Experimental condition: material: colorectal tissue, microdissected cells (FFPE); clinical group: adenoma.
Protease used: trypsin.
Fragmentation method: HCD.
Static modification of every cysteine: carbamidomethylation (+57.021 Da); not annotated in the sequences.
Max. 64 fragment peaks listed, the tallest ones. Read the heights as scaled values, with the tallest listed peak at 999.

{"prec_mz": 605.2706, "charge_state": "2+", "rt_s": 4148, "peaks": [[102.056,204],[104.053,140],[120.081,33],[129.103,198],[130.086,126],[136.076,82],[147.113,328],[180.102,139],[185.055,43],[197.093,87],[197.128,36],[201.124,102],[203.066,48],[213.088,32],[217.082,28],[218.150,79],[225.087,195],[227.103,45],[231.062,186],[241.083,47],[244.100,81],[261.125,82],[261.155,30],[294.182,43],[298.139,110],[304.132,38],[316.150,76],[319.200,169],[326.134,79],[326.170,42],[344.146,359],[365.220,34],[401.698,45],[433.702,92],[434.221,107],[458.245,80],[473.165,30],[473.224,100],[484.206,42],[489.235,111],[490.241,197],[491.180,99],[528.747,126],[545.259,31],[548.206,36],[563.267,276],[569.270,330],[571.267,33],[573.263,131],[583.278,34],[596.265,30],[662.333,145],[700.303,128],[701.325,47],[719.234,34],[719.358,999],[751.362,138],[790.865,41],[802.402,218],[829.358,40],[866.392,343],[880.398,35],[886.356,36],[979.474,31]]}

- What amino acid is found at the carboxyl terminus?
  That is lysine (K).

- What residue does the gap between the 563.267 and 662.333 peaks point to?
  Peak-to-peak difference 99.066; matches valine (V), residue mass 99.068.

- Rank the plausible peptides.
  DDLM[Oxidation]GVEDTAK (prob. 99%)

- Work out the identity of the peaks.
  immonium E at 102.056 | immonium M at 104.053 | y1-18 at 129.103 | y1-17 at 130.086 | y1 at 147.113 | y2-17 at 201.124 | a2 at 203.066 | internal DT at 217.082 | y2 at 218.150 | b2 at 231.062 | internal LM[Oxidation] at 261.125 | internal M[Oxidation]GV at 304.132 | a3 at 316.150 | y3 at 319.200 | b3-18 at 326.134 | b3 at 344.146 | y8-64^2 at 401.698 | y8^2 at 433.702 | y4 at 434.221 | y9-64^2 at 458.245 | b4-18 at 473.165 | b5-64 at 484.206 | y9^2 at 490.241 | b4 at 491.180 | y5-18 at 545.259 | b5 at 548.206 | y5 at 563.267 | prec-18^2 at 596.265 | y6 at 662.333 | y7 at 719.358 | y8 at 866.392 | y9 at 979.474

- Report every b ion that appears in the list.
  b2, b3, b4 and b5.

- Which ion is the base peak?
  Peak m/z 719.358 -> y7: the last 7 residues (GVEDTAK), charge 1+.

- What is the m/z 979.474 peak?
  m/z 979.474 is assigned as y9, that is, the last 9 residues (LMGVEDTAK), charge 1+.